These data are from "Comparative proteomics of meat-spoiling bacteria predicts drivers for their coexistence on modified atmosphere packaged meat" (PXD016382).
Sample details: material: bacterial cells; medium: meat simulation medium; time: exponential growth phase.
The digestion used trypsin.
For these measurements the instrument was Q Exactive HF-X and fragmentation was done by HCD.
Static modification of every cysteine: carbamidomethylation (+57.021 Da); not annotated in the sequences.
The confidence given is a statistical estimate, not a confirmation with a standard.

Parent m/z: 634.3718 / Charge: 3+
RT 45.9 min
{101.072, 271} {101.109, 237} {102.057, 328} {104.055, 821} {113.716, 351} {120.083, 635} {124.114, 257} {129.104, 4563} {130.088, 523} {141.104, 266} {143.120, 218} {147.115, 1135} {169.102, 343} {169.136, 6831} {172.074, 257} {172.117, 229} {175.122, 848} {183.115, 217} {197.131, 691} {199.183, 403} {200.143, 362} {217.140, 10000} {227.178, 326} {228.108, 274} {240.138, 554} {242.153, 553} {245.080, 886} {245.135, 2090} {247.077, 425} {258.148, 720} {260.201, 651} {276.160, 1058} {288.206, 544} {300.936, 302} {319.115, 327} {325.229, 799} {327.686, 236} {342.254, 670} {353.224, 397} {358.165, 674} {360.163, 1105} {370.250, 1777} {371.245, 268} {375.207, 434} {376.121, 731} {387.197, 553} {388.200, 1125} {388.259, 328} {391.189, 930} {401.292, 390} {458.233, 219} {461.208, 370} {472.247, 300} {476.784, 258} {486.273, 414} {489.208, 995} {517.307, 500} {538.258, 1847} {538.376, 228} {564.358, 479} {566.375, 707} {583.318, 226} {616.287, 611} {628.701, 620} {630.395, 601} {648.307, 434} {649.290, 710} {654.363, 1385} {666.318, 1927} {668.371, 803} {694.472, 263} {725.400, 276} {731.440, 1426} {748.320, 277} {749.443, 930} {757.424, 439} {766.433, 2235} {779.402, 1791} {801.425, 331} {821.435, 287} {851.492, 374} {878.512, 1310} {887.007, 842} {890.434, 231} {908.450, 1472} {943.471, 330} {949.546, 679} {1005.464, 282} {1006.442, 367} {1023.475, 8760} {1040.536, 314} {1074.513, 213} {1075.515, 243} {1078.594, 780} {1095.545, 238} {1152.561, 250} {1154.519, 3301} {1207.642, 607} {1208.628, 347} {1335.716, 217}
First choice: KAGIPVKEEAFTLEQLK (confident, 99%)
Chemical formula: C87H145N21O26
Error: +14.0 ppm
Bond coverage: 14 of 16
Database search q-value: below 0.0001
From protein: D-alanine aminotransferase (dat, A0A7Z8CYZ4)
Position in protein: 217-233
Measured neutral mass: 1900.094 Da
Fragment annotation: 129.104 y1-18; 766.433 y13^2; 370.250 b4; 731.440 y6; 878.512 y7; 147.115 y1; 887.007 y16^2; 668.371 y11^2; 325.229 internal-PVK; 1078.594 y9; 566.375 b6; 949.546 y8; 342.254 a4; 260.201 y2; 120.083 immonium F; 628.701 precursor-17^3; 1207.642 y10; 630.395 y5; 240.138 b3-17; 242.153 internal-AGI; 130.088 y1-17; 517.307 y4; 757.424 b14^2; 353.224 b4-17; 851.492 y15^2; 200.143 b2; 102.057 immonium E; 388.259 y3; 472.247 internal-TLEQ; 101.072 immonium Q; 694.472 b7; 476.784 b9^2; 101.109 a1; 538.376 a6; 583.318 internal-PVKEE; 458.233 internal-KEEA; 183.115 b2-17
Probably mixed in: IMDEIQFDEK (2+, m/z 634.31): 245.135 b2; 276.160 y2; 360.163 b3; 391.189 y3; 489.208 b4; 538.258 y4; 666.318 y5; 779.402 y6; 908.450 y7; 1023.475 y8; 1154.519 y9